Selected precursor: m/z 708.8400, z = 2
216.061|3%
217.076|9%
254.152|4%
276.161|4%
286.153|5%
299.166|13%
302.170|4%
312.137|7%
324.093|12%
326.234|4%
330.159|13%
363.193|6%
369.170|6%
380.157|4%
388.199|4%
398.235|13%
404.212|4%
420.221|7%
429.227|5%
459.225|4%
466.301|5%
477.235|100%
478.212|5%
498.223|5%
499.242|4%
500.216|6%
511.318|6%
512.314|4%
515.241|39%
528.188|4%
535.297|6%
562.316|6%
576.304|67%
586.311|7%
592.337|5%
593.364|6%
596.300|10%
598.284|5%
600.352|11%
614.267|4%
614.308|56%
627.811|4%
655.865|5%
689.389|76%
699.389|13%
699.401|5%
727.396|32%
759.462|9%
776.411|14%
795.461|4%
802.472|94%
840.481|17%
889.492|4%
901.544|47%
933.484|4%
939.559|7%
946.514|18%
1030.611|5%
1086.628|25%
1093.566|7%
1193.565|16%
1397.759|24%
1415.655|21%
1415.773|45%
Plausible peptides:
1. YC(+57.02)FGIDVGGTTVK, leaning, 80%
2. another sequence or form, doubtful, 20%
Neutral mass: 1415.665 Da
Fragment assignments:
562.316  y6
776.411  y8
889.492  y9
946.514  y10
528.188  b4

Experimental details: The digesting enzyme was trypsin.